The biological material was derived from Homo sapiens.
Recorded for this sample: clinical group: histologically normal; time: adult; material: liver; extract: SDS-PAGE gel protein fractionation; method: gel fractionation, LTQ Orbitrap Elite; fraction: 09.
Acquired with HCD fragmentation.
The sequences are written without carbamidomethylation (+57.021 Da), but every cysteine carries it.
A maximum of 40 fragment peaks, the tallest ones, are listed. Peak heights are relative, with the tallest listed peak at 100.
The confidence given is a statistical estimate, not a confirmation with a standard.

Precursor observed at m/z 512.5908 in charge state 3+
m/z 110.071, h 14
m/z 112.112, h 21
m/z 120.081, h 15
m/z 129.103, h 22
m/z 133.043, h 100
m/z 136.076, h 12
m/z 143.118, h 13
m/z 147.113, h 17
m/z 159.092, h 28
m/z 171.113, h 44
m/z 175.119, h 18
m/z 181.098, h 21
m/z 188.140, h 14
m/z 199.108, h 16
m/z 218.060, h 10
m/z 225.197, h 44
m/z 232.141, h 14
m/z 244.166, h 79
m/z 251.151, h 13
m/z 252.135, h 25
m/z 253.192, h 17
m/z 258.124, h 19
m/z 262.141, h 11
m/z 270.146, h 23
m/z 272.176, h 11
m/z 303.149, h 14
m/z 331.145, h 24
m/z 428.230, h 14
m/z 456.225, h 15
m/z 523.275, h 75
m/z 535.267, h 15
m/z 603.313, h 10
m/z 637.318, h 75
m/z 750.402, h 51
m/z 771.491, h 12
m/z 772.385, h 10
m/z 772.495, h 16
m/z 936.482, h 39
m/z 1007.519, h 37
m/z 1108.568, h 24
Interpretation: LGCPTAWINPHGRG
Conf.: firm
Intensity explained: 67% | Backbone bonds with an ion: 9 of 13 | Source protein: Long-chain fatty acid transport protein 5 (SLC27A5, Q9Y2P5) | Location: 197-210 | Species: Homo sapiens | Observed mass: 1534.751 Da | Residues the ladder does not order: L1-G2, P10-G12, R13-G14
Peak assignments: 133.043 (imm(C(cam))); 637.318 (y6); 523.275 (y5); 750.402 (y7); 171.113 (b2); 936.482 (y8); 1007.519 (y9); 159.092 (imm(W)); 252.135 (int. PTA-18); 1108.568 (y10); 331.145 (b3); 270.146 (int. PTA); 181.098 (int. PT-18); 258.124 (int. AW); 199.108 (int. PT); 456.225 (int. PTAW); 232.141 (y2); 303.149 (a3); 110.071 (imm(H)); 143.118 (a2); 262.141 (y5^2); 603.313 (y11^2); 218.060 (int. GC)